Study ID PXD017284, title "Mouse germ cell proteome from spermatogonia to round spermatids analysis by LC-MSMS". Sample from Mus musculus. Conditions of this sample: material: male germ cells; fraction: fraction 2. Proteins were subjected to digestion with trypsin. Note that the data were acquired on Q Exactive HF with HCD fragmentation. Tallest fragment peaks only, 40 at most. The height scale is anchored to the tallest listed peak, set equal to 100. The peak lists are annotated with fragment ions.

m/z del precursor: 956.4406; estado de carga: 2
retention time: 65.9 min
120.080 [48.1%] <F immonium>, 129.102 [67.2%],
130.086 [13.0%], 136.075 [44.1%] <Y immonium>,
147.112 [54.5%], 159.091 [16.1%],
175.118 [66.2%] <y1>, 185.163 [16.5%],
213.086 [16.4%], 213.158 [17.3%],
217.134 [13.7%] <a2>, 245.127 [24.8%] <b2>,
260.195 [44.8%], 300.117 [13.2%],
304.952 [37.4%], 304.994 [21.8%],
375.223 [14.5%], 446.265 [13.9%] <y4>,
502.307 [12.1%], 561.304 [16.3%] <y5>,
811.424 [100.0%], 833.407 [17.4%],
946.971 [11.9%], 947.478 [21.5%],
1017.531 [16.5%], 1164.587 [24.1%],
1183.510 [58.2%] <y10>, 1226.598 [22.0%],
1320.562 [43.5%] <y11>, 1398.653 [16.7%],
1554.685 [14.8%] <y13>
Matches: {"FPLSFHSDEYQDALSR": "fairly high"}
Modifications: none
Precursor mass error: -6.9 ppm
Protein: N-acetylgalactosamine-6-sulfatase (Galns, Q571E4)
Position in protein: 450-465
Taxon: Mus musculus
Observed mass: 1910.867 Da
Residues the ladder does not order: F1-P2, S4-F5, S7-Q11, A13-S15